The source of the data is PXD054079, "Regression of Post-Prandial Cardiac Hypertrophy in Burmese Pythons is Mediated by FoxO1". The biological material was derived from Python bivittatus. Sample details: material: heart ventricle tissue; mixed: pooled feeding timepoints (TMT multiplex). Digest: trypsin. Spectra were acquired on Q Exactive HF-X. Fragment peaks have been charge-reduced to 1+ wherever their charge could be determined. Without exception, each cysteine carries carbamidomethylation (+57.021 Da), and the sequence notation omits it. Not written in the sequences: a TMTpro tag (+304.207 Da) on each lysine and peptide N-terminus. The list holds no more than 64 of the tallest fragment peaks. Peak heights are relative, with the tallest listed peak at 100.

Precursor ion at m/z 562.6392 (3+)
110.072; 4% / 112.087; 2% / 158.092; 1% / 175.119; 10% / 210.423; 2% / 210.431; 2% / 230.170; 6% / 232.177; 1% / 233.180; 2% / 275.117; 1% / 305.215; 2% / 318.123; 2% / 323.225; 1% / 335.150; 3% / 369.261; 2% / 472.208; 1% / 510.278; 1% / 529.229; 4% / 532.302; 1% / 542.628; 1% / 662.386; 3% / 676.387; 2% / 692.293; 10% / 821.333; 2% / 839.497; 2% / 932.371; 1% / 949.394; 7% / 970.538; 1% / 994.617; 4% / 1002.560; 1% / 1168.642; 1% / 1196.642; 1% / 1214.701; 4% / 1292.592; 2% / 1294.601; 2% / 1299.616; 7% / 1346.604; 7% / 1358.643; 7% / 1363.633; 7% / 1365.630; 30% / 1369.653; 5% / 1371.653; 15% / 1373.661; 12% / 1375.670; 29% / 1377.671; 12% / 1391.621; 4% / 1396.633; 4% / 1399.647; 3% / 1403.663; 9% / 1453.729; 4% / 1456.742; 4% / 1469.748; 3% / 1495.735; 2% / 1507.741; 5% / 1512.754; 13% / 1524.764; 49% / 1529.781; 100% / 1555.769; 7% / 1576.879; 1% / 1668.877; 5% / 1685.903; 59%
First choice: KQEYGHCR
Estimated probability: 0.90
Theoretical neutral mass: 1684.8965 Da | Matched intensity: 24% | Bond coverage: 7 of 7
Fragment assignments:
| m/z | ion |
|---|---|
| 175.119 | y1 |
| 335.150 | y2 |
| 472.208 | y3 |
| 529.229 | y4 |
| 692.293 | y5 |
| 821.333 | y6 |
| 949.394 | y7 |
| 369.261 | b1++ |
| 994.617 | b3 |
| 1214.701 | b5 |
| 676.387 | b6++ |
| 158.092 | y1-NH3 |
| 318.123 | y2-NH3 |
| 932.371 | y7-NH3 |
| 1685.903 | p |
| 110.072 | imm(H) |
| 112.087 | imm(R-NH3) |
| 305.215 | whole tag |